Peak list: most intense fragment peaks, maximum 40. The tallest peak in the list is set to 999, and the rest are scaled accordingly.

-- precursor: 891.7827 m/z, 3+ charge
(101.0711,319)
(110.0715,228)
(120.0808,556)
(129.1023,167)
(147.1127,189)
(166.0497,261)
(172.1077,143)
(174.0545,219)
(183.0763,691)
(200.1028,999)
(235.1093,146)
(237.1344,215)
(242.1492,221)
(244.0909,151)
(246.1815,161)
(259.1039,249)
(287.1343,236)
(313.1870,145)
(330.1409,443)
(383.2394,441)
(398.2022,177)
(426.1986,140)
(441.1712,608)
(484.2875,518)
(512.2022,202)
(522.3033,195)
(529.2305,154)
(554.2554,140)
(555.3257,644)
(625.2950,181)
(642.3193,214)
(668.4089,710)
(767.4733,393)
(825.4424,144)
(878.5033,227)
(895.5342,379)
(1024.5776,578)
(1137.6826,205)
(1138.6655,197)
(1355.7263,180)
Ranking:
  AQSGNALQASFDQW[Dioxidation]LEQVLATHVK, fairly confident, 85%
Mods: dioxidation on W14
Elemental formula: C117H181N33O39
Monoisotopic mass: 2672.3194 Da
Precursor error: +2.6 ppm
Intensity explained: 85%
Bond coverage: 14 of 23
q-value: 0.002
Protein's organism: Drosophila melanogaster
Neutral mass: 2672.326 Da
Order not shown by the fragments: A1-Q2, G4-A6, Q8-Q13, W14-L15
Fragment annotation: Q immonium 101.07, H immonium 110.07, F immonium 120.08, y1-H2O 129.10, y1 147.11, a2 172.11, b2-NH3 183.08, b2 200.10, internal-SF 235.11, internal-HV 237.13, internal-LQ 242.15, internal-DQ 244.09, y2 246.18, internal-SGN 259.10, b3 287.13, internal-ALQ 313.19, internal-SGNA 330.14, y3 383.24, b5-NH3 441.17, y4 484.29, b6 529.23, y5 555.33, b7-NH3 625.30, b7 642.32, y6 668.41, y7 767.47, y8-NH3 878.50, y8 895.53, y9 1024.58, y11 1355.73

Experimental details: Derived from Drosophila melanogaster. The enzyme used for digestion was trypsin. MS2 spectra: HCD, acquired on Q Exactive.